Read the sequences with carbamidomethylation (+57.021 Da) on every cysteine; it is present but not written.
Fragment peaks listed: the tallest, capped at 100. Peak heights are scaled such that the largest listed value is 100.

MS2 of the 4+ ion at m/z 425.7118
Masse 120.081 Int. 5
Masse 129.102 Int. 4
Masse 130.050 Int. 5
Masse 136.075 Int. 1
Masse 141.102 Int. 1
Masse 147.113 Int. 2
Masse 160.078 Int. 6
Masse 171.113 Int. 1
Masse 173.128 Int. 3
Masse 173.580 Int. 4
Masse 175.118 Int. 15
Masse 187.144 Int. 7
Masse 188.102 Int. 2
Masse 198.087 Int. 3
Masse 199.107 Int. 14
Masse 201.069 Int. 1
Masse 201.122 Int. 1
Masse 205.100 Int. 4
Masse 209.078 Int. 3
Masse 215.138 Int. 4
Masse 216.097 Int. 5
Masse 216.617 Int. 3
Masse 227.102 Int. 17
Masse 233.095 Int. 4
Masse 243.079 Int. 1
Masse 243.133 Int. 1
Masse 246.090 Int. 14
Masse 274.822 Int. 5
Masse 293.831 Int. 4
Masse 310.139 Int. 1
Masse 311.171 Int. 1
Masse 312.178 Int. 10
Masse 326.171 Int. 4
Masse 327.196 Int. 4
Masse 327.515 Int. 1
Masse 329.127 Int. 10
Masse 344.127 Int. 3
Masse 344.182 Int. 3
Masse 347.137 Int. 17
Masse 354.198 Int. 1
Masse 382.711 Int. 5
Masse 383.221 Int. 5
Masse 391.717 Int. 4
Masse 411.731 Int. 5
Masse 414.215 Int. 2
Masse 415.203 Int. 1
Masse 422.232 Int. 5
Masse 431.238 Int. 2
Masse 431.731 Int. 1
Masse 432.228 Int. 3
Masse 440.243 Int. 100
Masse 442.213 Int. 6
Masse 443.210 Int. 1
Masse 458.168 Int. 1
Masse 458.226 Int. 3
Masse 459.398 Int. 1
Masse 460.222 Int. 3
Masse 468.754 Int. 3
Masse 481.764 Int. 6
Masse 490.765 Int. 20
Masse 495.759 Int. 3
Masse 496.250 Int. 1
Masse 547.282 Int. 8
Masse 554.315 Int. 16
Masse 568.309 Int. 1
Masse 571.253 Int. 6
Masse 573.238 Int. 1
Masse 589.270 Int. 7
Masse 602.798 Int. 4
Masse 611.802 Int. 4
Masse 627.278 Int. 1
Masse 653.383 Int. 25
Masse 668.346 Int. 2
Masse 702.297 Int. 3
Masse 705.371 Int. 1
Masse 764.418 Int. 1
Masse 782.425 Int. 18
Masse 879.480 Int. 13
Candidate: MNTLEMTPEVK(gg)HR [near certain]
Mods: a diglycine remnant of ubiquitin on K11 | Monoisotopic mass: 1698.8182 Da | Intensity explained: 82% | Cleavages seen: 11 of 12 | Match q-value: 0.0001 | Source protein: Heme oxygenase 1 (Hmox1, P14901) | Protein's organism: Mus musculus | Residues whose order the peaks leave open: M1-N2
Peak annotations: 440.243 -> y6++; 653.383 -> y4; 490.765 -> y7++; 782.425 -> y5; 347.137 -> b3; 227.102 -> int. PE; 554.315 -> y3; 175.118 -> y1; 199.107 -> int. TP; 246.090 -> b2; 879.480 -> y6; 329.127 -> b3-H2O; 312.178 -> y2; 547.282 -> y8-H2O++; 187.144 -> int. TL-CO; 589.270 -> b5; 481.764 -> y7-H2O++; 571.253 -> b5-H2O; 442.213 -> b4-H2O; 216.097 -> int. NT; 382.711 -> y5-H2O++; 293.831 -> y6+++; 205.100 -> int. MT-CO; 391.717 -> y5++; 611.802 -> y9-H2O++; 327.196 -> y4++; 215.138 -> int. TL; 326.171 -> int. PEV; 233.095 -> int. MT; 458.226 -> int. NTLE; 344.182 -> int. TLE; 198.087 -> int. NT-H2O; 432.228 -> a4; 460.222 -> b4; 702.297 -> b6-H2O; 188.102 -> int. NT-CO; 431.238 -> y6-H2O++; 668.346 -> y10-H2O++; 764.418 -> y5-H2O; 568.309 -> int. PEVK(gg); 431.731 -> y6-NH3++; 705.371 -> int. PEVK(gg)H; 243.133 -> int. LE; 327.515 -> y7+++; 171.113 -> int. TP-CO

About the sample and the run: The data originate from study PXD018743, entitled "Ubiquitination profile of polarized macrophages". The sample was sourced from Mus musculus. The digest was prepared with trypsin. Run on Q Exactive, fragmented with HCD.